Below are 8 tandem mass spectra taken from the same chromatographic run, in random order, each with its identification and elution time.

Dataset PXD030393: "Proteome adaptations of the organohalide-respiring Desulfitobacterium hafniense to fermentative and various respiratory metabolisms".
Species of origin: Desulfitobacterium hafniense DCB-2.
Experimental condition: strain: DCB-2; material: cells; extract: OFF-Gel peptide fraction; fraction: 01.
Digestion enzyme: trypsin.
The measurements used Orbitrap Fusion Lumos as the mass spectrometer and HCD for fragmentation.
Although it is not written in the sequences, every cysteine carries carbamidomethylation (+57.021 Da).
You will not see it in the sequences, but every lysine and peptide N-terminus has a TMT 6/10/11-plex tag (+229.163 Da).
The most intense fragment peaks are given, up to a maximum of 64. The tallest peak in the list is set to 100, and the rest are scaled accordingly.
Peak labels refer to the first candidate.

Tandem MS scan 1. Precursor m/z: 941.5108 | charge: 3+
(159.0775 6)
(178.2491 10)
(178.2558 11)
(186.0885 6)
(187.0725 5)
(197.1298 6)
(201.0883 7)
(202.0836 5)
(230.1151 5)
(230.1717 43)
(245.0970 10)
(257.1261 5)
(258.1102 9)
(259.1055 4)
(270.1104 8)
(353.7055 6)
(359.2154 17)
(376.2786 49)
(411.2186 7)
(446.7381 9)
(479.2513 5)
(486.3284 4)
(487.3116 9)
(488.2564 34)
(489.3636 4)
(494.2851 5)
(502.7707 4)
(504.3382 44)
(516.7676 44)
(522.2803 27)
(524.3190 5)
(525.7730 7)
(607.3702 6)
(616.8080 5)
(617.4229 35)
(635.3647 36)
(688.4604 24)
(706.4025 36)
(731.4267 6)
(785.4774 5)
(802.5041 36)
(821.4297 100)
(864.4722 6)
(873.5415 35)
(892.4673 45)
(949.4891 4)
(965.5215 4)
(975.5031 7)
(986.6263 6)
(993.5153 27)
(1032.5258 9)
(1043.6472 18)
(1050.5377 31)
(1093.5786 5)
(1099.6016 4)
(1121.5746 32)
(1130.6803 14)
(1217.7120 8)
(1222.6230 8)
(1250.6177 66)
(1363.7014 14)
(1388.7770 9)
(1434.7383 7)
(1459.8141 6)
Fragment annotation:
mz,ion
376.28,y1+
504.34,y2+
617.42,y3+
688.46,y4+
802.50,y5+
873.54,y6+
986.63,y7+
1043.65,y8+
1130.68,y9+
1217.71,y10+
1388.78,y12+
1459.81,y13+
359.22,b1+
522.28,b2+
635.36,b3+
706.40,b4+
821.43,b5+
892.47,b6+
993.52,b7+
1050.54,b8+
1121.57,b9+
1250.62,b10+
1363.70,b11+
1434.74,b12+
486.33,y2-H2O+
487.31,y2-NH3+
785.48,y5-NH3+
975.50,b7-H2O+
1032.53,b8-H2O+
494.29,a2+
607.37,a3+
864.47,a6+
965.52,a7+
1093.58,a9+
1222.62,a10+
159.08,internal TG
186.09,internal AN
187.07,internal AD
201.09,internal AE
202.08,internal NS
230.12,internal ATG
257.13,internal ANA
258.11,internal ADA
259.11,internal GNS
230.17,whole tag
Proposed peptides:
1) EYLADATGAEIAGNSSGLANALQK - 99%
Retention time: 102.2 min

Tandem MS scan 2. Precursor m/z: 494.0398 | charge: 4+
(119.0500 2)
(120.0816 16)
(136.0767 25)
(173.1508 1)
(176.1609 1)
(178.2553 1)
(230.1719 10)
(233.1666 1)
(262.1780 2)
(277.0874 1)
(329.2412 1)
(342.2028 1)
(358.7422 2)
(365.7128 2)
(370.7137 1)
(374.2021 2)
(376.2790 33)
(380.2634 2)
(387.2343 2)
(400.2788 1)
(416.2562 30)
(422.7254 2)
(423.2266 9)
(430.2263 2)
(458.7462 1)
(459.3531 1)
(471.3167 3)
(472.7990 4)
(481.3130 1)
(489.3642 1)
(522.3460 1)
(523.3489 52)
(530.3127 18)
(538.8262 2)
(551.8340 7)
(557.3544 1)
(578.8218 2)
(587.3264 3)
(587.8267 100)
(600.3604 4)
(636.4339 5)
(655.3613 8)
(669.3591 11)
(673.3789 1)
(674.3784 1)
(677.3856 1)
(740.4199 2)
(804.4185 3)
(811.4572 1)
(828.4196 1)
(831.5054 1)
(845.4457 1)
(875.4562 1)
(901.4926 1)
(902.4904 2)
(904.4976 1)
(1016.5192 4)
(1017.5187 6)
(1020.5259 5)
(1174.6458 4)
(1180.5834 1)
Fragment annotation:
mz,ion
376.28,y1+
523.35,y2+
262.18,y2++
636.43,y3+
358.74,b2++
831.51,b3+
416.26,b3++
472.80,b4++
530.31,b5++
1174.65,b6+
587.83,b6++
669.36,b7++
578.82,b6-H2O++
120.08,imm F
136.08,imm Y
230.17,whole tag
Proposed peptides:
1) KEDLDDYLFK - 99%
Retention time: 95.2 min

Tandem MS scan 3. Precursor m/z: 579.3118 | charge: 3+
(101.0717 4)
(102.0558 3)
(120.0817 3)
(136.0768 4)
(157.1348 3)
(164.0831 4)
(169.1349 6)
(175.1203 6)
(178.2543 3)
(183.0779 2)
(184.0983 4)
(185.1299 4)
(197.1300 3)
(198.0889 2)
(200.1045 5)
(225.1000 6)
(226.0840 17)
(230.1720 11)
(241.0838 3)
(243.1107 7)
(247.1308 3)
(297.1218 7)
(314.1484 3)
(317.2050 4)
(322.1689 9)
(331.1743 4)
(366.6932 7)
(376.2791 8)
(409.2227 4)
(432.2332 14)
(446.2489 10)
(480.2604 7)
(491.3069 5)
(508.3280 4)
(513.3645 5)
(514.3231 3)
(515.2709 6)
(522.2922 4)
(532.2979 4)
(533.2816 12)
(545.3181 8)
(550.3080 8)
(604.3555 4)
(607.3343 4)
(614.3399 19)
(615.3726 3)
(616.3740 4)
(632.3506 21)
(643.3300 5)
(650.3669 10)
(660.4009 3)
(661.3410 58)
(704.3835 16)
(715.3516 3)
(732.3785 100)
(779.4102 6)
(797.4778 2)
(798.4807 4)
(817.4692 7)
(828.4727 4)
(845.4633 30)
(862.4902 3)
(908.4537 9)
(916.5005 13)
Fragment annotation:
mz,ion
175.12,y1+
409.22,y3+
480.26,y4+
650.37,y6+
779.41,y7+
908.45,y8+
317.21,b1+
432.23,b2+
545.32,b3+
632.35,b4+
828.47,b6+
614.34,b4-H2O+
604.36,a4+
102.06,imm E
136.08,imm Y
230.17,whole tag
Proposed peptides:
1) SDLSPVEEGLAYAR - 99%
Retention time: 90.1 min

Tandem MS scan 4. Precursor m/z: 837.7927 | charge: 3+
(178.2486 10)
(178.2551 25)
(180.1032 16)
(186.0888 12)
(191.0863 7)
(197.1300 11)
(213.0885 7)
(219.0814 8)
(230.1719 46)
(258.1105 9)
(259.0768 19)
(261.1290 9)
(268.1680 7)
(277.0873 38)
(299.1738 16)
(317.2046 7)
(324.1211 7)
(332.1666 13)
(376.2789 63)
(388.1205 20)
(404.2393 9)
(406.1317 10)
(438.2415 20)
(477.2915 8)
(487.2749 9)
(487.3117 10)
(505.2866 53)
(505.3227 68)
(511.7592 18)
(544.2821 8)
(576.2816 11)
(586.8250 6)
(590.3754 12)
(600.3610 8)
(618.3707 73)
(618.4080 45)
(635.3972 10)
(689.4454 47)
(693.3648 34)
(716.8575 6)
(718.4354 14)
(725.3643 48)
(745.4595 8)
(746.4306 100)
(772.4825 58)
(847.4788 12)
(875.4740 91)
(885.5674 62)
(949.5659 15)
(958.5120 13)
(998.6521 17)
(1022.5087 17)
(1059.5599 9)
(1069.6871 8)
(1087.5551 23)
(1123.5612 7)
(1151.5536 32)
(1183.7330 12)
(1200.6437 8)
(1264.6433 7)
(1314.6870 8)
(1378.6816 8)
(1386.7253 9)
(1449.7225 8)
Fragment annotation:
mz,ion
376.28,y1+
505.32,y2+
618.41,y3+
689.45,y4+
949.57,y6+
317.20,b1+
404.24,b2+
505.29,b3+
618.37,b4+
746.43,b5+
875.47,b6+
1022.51,b7+
1151.55,b8+
1264.64,b9+
1378.68,b10+
1449.72,b11+
487.31,y2-H2O+
772.48,y5-CH4SO+
885.57,y6-CH4SO+
998.65,y7-CH4SO+
1069.69,y8-CH4SO+
1183.73,y9-CH4SO+
487.27,b3-H2O+
600.36,b4-H2O+
958.51,b7-CH4SO+
1087.56,b8-CH4SO+
1200.64,b9-CH4SO+
1314.69,b10-CH4SO+
477.29,a3+
590.38,a4+
718.44,a5+
847.48,a6+
1123.56,a8+
186.09,internal NA
191.09,internal M[Oxidation]A-CO
219.08,internal M[Oxidation]A
258.11,internal QE
259.08,internal EM[Oxidation]-H2O
261.13,internal IM[Oxidation]
277.09,internal EM[Oxidation]
299.17,internal LNA
332.17,internal IM[Oxidation]A
388.12,internal EM[Oxidation]E-H2O
406.13,internal EM[Oxidation]E
230.17,whole tag
Proposed peptides:
1) SSTLQEM[Oxidation]ELNAIIM[Oxidation]ALEK - 99%
Retention time: 125.2 min

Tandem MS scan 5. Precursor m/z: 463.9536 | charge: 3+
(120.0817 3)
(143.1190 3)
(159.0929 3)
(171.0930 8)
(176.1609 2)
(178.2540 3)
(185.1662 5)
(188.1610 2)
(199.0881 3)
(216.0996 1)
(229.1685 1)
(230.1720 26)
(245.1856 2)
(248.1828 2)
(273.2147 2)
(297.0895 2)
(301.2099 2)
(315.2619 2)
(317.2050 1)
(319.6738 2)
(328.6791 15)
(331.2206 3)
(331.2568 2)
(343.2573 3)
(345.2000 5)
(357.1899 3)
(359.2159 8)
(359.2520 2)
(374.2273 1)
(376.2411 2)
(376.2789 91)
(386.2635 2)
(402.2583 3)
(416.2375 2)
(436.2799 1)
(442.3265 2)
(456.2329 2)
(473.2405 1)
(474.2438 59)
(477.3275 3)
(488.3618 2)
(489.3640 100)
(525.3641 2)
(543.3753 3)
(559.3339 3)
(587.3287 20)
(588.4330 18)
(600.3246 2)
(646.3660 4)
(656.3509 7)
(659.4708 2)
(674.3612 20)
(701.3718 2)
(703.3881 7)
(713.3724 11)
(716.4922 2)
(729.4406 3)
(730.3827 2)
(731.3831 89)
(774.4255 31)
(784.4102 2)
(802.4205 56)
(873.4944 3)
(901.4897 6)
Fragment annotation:
mz,ion
376.28,y1+
489.36,y2+
245.19,y2++
588.43,y3+
659.47,y4+
716.49,y5+
359.22,b1+
474.24,b2+
587.33,b3+
674.36,b4+
731.38,b5+
802.42,b6+
901.49,b7+
359.25,y1-NH3+
456.23,b2-H2O+
656.35,b4-H2O+
713.37,b5-H2O+
784.41,b6-H2O+
331.22,a1+
559.33,a3+
646.37,a4+
703.39,a5+
774.43,a6+
873.49,a7+
216.10,internal SGA
230.17,whole tag
Proposed peptides:
1) EDLSGAVLK - 99%
Retention time: 82.2 min

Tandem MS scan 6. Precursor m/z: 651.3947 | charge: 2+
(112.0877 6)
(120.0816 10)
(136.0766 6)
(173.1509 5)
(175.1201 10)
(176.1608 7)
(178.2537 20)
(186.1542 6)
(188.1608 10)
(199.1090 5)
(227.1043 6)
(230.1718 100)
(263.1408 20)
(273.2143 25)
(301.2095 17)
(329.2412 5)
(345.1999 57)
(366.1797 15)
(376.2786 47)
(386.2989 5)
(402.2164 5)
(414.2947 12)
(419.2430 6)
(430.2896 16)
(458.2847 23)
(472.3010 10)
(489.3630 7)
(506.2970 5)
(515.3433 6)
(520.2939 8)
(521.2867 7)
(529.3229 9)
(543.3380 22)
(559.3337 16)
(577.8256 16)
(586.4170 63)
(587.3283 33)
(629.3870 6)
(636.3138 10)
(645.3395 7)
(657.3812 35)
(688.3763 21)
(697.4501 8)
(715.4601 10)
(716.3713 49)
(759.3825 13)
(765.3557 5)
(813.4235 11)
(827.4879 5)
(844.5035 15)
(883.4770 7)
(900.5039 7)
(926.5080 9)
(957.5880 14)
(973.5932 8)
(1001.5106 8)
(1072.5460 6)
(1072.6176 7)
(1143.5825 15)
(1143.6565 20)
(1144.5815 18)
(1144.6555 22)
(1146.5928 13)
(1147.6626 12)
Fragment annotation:
mz,ion
376.28,y1+
489.36,y2+
586.42,y3+
715.46,y4+
844.50,y5+
957.59,y6+
345.20,b1+
458.28,b2+
587.33,b3+
716.37,b4+
813.42,b5+
926.51,b6+
697.45,y4-H2O+
430.29,a2+
559.33,a3+
688.38,a4+
230.17,whole tag
Proposed peptides:
1) DIEEPLK - 99%
Retention time: 77.6 min

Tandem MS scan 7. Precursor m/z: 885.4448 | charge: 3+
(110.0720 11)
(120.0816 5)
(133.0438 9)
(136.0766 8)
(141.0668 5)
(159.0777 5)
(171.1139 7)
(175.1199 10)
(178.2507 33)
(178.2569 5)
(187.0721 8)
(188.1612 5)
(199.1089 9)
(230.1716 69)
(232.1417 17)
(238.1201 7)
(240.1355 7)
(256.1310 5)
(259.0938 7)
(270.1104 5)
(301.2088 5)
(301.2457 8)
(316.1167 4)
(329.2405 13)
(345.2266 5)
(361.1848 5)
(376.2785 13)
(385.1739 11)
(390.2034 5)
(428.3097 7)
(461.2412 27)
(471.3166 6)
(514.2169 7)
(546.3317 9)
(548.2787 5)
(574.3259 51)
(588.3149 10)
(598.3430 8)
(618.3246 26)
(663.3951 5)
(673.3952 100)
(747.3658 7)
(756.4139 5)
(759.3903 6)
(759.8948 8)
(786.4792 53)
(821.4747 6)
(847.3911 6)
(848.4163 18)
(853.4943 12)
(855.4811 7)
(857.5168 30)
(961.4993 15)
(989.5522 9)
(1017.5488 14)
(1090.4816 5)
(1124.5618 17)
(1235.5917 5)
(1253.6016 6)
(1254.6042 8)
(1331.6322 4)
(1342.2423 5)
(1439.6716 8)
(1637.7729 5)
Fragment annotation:
mz,ion
175.12,y1+
232.14,y2+
361.18,y3+
618.32,y6+
747.37,y7+
848.42,y8+
961.50,y9+
1124.56,y10+
1253.60,y11+
1439.67,y13+
1637.77,y15+
390.20,b1+
461.24,b2+
574.33,b3+
673.40,b4+
786.48,b5+
857.52,b6+
1017.55,b7+
1235.59,y11-H2O+
546.33,a3+
989.55,a7+
141.07,internal TG-H2O
159.08,internal TG
171.11,internal PT-CO
187.07,internal GE
199.11,internal PT
238.12,internal PTG-H2O
256.13,internal PTG
259.09,internal EE
316.12,internal GEE
385.17,internal PTGE
514.22,internal PTGEE
133.04,imm C(cam)
136.08,imm Y
230.17,whole tag
1254.60,y11+ iso1
Proposed peptides:
1) CALVIACPTGEEYLTEGTVEGR - 99%
Retention time: 98.6 min

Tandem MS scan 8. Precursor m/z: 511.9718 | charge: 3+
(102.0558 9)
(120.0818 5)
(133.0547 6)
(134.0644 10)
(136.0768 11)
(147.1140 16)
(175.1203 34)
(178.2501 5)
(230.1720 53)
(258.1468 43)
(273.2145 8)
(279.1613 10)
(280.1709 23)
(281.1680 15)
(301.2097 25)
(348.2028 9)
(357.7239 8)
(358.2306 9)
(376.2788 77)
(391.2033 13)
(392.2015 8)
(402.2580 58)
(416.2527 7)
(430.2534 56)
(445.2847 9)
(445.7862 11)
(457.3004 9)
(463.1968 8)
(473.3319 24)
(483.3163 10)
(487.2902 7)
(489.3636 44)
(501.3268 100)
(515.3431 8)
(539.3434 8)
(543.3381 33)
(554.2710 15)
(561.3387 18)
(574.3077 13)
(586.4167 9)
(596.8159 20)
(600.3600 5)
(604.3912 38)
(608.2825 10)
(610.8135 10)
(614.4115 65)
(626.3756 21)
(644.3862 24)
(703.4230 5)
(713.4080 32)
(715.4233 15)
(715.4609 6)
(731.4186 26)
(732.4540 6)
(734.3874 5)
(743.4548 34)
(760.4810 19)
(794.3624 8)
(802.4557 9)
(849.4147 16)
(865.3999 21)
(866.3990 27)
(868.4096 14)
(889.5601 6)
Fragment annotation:
mz,ion
376.28,y1+
489.36,y2+
604.39,y3+
732.45,y4+
301.21,b1+
430.25,b2+
543.34,b3+
644.39,b4+
731.42,b5+
802.46,b6+
715.42,y4-NH3+
357.72,y4-H2O++
626.38,b4-H2O+
713.41,b5-H2O+
273.21,a1+
402.26,a2+
515.34,a3+
703.42,a5+
102.06,imm E
230.17,whole tag
Proposed peptides:
1) AEITSAQDLK - 99%
Retention time: 75.2 min